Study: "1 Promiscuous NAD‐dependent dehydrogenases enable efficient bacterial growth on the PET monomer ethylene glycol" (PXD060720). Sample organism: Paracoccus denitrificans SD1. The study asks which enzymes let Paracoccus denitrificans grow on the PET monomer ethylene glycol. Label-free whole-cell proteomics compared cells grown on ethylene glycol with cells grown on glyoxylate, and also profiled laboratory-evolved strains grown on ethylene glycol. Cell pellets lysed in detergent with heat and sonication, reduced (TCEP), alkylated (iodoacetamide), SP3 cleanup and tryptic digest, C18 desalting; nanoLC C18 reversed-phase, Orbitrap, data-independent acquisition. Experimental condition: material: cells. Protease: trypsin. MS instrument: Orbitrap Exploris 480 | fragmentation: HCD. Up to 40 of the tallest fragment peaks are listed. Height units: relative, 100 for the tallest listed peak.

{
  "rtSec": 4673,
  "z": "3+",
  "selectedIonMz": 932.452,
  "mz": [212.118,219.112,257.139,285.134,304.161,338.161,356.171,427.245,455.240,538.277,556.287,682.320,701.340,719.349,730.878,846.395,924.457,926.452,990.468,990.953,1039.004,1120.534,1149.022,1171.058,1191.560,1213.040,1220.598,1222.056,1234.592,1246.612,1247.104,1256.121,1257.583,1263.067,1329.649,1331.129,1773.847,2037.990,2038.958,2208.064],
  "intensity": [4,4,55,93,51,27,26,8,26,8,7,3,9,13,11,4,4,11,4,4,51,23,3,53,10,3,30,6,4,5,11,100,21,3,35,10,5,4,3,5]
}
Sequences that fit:
#1 HFAVTYPDQFELRPFTPVSGSDER (90%)
Calculated mass: 2794.3351 Da
Cleavages seen: 11 of 23
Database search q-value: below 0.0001
Source protein: DUF4910 domain-containing protein (Pden_0089, A1AY62)
Species: Paracoccus denitrificans
Residues whose order the peaks leave open: D8-E11, L12-R13, P14-T16, P17-D22, E23-R24
Fragment matches:
y22++	1256.121
b2+	285.134
a2+	257.139
y20++	1171.058
y18++	1039.004
y2+	304.161
y23++	1329.649
y21++	1220.598
b3-H2O+	338.161
b4+	455.240
b3+	356.171
y19++	1120.534
b6+	719.349
y13++	730.878
precursor-H2O+++	926.452
y22-H2O++	1247.104
y11+	1191.560
b6-H2O+	701.340
b5-H2O+	538.277
a4+	427.245
b5+	556.287
y16-NH3++	924.457
int(FA)	219.112
y17++	990.468
y8+	846.395